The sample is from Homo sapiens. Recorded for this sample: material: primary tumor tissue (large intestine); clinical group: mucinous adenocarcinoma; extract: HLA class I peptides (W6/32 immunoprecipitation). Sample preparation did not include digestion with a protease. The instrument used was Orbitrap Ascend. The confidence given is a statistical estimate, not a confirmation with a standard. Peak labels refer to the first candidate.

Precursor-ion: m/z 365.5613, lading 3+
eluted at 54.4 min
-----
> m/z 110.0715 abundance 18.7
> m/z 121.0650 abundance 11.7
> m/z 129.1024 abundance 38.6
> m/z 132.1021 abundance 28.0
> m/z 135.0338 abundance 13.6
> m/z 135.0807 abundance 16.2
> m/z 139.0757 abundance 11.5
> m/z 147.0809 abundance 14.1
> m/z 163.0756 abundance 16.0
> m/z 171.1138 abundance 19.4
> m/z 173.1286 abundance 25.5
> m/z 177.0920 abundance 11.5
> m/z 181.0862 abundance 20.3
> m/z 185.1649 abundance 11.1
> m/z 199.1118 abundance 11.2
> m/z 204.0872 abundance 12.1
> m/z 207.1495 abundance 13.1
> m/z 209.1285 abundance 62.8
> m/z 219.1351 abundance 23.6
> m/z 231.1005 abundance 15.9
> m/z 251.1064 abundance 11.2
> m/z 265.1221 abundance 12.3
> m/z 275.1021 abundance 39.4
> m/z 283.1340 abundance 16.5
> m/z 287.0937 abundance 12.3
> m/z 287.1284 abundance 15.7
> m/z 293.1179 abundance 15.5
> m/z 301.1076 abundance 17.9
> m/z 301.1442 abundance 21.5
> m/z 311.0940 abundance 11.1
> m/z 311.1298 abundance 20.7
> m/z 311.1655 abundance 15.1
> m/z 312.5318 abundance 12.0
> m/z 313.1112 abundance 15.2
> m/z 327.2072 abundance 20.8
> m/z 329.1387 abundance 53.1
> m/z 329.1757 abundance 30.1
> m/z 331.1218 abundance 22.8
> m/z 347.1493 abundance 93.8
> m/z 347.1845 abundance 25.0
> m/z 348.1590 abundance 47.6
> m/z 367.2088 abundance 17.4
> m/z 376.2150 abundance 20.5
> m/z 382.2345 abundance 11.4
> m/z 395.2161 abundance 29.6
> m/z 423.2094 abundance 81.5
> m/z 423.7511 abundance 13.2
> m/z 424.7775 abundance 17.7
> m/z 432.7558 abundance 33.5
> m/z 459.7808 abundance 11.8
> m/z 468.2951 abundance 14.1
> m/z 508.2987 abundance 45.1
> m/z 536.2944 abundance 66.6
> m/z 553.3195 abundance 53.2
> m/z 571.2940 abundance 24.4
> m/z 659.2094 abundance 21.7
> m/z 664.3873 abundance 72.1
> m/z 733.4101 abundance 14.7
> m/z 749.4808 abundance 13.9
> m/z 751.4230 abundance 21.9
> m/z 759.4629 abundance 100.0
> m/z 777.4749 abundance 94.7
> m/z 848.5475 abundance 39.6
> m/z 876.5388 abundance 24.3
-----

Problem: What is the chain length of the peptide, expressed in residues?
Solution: Residues: 9.

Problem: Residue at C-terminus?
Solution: Leucine or isoleucine, symbol L/I.

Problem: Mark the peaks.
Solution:
759.4629  b6-H2O
777.4749  b6
423.2094  b3
664.3873  b5
536.2944  b4
508.2987  a4
848.5475  a7
395.2161  a3
132.1021  y1
876.5388  b7
219.1351  y2
110.0715  immonium H
749.4808  a6

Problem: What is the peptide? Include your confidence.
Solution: REHIKLVSI (confidence 99%)

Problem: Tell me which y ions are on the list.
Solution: y1 and y2.